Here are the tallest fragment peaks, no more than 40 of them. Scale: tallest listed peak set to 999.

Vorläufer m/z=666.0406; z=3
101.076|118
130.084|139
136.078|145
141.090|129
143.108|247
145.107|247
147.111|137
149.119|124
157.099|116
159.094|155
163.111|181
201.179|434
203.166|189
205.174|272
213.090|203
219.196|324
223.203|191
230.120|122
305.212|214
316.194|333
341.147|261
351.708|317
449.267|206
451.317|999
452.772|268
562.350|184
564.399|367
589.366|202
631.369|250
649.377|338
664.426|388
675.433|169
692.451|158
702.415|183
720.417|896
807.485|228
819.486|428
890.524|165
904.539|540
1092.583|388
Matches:
* [iTRAQ8plex]-GSISAVASDPDQLK[iTRAQ8plex]	almost certain, 99%
Molecular formula: C72[13C]14H146N22[15N]2O29
Theoretical neutral mass: 1995.1098 Da
Mass error: -4.9 ppm
Matched intensity: 57%
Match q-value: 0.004
Measured neutral mass: 1995.100 Da
Specificity: one end was not made by the enzyme
Order not fixed by the main ion series: G1-S2, S8-D9
Annotated peaks: cleaved tag = 305.212; internal PDQ = 341.147; b2 = 449.267; y1 = 451.317; y5(2+) = 452.772; b3 = 562.350; y2 = 564.399; b4-H2O = 631.369; b4 = 649.377; y3-NH3 = 675.433; y3 = 692.451; b5-H2O = 702.415; b5 = 720.417; y4 = 807.485; b6 = 819.486; b7 = 890.524; y5 = 904.539; b9 = 1092.583

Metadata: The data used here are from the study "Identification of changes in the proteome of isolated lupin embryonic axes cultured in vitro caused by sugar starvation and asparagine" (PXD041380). The study covers Lupinus albus and Lupinus mutabilis. The study asks how sugar starvation and asparagine feeding change the proteome of lupin embryonic axes, with a focus on lipid breakdown, peroxisomes and autophagy. Embryonic axes of white lupin and Andean lupin were isolated from imbibed seeds and cultured for 96 h in the dark on Heller medium with or without 60 mM sucrose, each with or without 35 mM asparagine. Proteins were compared by multiplexed iTRAQ labelling in three independent experiments. Recorded for this sample: material: embryonic axes; time: 96 h in vitro culture; medium: Heller medium. The peptides result from digestion with trypsin. Spectra were acquired on Q Exactive.